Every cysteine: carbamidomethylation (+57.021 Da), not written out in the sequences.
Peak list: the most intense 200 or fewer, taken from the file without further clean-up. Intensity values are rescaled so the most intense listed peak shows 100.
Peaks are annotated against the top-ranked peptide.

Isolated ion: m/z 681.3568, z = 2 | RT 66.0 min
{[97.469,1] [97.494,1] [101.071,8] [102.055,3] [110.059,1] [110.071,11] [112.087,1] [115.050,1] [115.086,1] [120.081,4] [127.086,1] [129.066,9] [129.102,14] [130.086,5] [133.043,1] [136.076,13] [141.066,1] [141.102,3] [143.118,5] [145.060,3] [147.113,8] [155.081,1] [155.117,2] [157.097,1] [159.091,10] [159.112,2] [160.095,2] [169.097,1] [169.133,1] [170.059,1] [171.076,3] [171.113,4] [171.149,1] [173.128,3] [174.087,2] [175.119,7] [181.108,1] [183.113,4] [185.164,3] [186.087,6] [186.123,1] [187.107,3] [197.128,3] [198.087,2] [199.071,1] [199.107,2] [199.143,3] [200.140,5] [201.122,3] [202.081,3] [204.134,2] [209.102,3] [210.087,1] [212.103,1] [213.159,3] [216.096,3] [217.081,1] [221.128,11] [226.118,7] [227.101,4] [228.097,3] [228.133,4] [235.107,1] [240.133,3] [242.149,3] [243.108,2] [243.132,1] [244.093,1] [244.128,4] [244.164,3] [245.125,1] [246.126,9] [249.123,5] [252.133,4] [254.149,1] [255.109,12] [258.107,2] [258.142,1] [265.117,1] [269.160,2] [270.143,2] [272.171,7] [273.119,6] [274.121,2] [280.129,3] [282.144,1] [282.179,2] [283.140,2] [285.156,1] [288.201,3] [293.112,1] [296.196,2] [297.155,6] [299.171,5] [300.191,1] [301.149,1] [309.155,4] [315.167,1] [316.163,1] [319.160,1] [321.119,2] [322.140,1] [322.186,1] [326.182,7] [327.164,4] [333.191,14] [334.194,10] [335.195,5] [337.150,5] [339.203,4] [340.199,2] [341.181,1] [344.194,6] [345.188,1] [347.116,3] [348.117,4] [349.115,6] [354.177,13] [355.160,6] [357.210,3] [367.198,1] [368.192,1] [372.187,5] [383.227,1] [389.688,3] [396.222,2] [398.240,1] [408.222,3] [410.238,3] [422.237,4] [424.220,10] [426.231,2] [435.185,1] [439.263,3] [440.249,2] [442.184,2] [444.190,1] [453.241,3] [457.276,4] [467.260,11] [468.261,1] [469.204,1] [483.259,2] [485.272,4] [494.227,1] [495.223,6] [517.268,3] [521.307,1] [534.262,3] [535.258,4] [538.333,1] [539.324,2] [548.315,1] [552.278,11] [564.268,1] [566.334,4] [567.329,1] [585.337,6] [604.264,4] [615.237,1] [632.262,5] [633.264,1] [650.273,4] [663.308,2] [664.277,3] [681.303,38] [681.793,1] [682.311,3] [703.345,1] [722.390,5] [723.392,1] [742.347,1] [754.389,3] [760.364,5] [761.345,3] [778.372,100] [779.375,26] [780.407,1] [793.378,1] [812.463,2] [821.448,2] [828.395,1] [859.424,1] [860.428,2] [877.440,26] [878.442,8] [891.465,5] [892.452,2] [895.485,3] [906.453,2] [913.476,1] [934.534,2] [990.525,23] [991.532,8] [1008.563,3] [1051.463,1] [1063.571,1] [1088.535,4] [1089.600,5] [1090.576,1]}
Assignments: 147.113 y1+; 367.198 y3+; 424.220 y4+; 552.278 y5+; 778.372 y7+; 389.688 y7++; 877.440 y8+; 990.525 y9+; 1089.600 y10+; 129.066 b2+; 186.087 b3+; 273.119 b4+; 372.187 b5+; 485.272 b6+; 129.102 y1-H2O+; 130.086 y1-NH3+; 663.308 y6-H2O+; 760.364 y7-H2O+; 761.345 y7-NH3+; 859.424 y8-H2O+; 255.109 b4-H2O+; 354.177 b5-H2O+; 467.260 b6-H2O+; 566.334 b7-H2O+; 101.071 a2+; 245.125 a4+; 344.194 a5+; 457.276 a6+; 115.050 int GG; 145.060 int GS; 159.112 int SV-CO; 169.097 int SV-H2O; 169.133 int VP-CO; 185.164 int VL-CO; 187.107 int SV; 197.128 int VP; 198.087 int AGS-H2O; 199.107 int PE-CO; 213.159 int VL; 216.096 int AGS; 226.118 int GSV-H2O; 227.101 int PE; 243.108 int QGG; 244.128 int GSV; 258.107 int EQ; 282.179 int SVL-H2O; 300.191 int SVL; 315.167 int AGSV; 337.150 int PEQ-H2O; 355.160 int PEQ; 357.210 int GSVL; 469.204 int PEQGG; 632.262 int PEQGGY; 102.055 imm. E; 136.076 imm. Y; 274.121 b4+ iso1; 468.261 b6-H2O+ iso1; 633.264 int PEQGGY iso1; 779.375 y7+ iso1; 878.442 y8+ iso1; 991.532 y9+ iso1
Peptide call: GAGSVLVPEQGGYK
Probability: 99%
Also possible: none close
Mods: none
Chemical formula: C60H96N16O20
Precursor mass error: +0.3 ppm
Intensity explained: 51%
Protein: TNF receptor-associated factor 3 (Traf3, Q60803)
Protein positions: 26-39

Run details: Organism: Mus musculus. Conditions of this sample: genotype: wild type. Enzymatic digestion was performed using trypsin. These are HCD spectra acquired on Q Exactive Plus.